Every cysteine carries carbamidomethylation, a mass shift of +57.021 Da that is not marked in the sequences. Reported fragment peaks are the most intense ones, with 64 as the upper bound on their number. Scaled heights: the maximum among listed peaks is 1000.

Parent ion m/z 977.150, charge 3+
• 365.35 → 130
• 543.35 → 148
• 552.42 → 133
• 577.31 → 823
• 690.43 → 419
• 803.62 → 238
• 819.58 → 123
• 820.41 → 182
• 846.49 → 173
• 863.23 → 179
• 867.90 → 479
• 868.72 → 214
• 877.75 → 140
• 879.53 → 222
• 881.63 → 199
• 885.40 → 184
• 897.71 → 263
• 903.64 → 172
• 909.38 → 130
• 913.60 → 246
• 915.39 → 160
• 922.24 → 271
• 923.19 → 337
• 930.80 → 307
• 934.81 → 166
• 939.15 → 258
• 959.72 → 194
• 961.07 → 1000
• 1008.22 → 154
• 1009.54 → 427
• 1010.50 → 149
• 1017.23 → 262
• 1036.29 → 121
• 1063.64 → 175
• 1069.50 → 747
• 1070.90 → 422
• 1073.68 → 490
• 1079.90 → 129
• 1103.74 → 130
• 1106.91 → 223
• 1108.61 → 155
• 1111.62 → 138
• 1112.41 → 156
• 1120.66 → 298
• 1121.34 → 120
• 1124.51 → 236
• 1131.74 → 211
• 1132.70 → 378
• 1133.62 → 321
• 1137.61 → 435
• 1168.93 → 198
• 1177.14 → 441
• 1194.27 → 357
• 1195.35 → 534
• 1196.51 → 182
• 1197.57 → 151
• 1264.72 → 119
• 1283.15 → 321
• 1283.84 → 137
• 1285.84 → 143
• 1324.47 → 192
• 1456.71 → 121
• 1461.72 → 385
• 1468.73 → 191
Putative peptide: DALNELKLGDQTAVHEADYGVLPDMSK [confident, 99%]
PTMs: none
Chemical formula: C126H201N33O45S
Share of listed intensity explained: 59%
Neutral mass: 2928.428 Da
Peak annotations: 365.35 -> y_3, 543.35 -> b_5, 577.31 -> y_5, 690.43 -> y_6, 803.62 -> b_15 2+, 846.49 -> y_8, 867.90 -> b_16 2+, 877.75 -> y_24 3+, 879.53 -> b_8-H2O, 903.64 -> b_17 2+, 915.39 -> y_25 3+, 930.80 -> y_17 2+, 939.15 -> y_26 3+, 961.07 -> b_18 2+, 1009.54 -> y_9, 1010.50 -> y_9 isotope, 1017.23 -> y_19 2+, 1069.50 -> b_10, 1070.90 -> b_20 2+, 1073.68 -> y_20 2+, 1111.62 -> b_21-H2O 2+, 1120.66 -> b_21 2+, 1124.51 -> y_10, 1137.61 -> y_21 2+, 1177.14 -> b_22 2+, 1194.27 -> y_22 2+, 1283.15 -> b_24 2+, 1461.72 -> y_13, 1468.73 -> b_14

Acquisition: Experimental condition: organism: Thraustochytrium sp; strain: ATCC 26185; material: cells; treatment: NaCl 0 g/L. Digestion: trypsin. The experiment used CID for fragmentation. Fragment tolerance: 0.5 m/z.